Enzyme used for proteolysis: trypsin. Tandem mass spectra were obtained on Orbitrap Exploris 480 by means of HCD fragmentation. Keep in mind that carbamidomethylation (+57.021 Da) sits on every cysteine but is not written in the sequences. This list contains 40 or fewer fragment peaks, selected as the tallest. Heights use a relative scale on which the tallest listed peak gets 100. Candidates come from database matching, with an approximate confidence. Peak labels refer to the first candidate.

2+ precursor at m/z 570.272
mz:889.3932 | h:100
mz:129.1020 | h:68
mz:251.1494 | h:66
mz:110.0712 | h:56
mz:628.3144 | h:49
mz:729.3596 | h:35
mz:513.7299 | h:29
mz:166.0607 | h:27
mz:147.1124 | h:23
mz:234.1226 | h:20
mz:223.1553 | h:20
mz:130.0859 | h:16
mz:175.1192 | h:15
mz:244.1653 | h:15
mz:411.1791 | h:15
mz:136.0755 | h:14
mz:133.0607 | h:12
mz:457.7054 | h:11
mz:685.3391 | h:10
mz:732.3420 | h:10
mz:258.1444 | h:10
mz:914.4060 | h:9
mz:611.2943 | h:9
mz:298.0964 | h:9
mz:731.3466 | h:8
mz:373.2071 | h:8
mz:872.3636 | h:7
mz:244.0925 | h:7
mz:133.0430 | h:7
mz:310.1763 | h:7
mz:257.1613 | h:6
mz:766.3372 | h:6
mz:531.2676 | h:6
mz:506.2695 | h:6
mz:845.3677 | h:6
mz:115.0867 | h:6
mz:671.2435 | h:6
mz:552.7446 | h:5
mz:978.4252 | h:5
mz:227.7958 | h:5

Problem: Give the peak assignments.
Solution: 110.0712 imm. H | 133.0430 imm. C(cam) | 175.1192 y1 | 223.1553 a2 | 251.1494 b2 | 298.0964 int(HC) | 411.1791 b3 | 513.7299 y9^2 | 531.2676 y5 | 611.2943 y6-NH3 | 628.3144 y6 | 729.3596 y7 | 872.3636 y8-NH3 | 889.3932 y8

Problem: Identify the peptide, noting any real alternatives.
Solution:
#1 LHCTPGNGQR	very high, 99%

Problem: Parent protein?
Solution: 2',5'-phosphodiesterase 12 (Pde12, Q3TIU4), residues 247 to 256.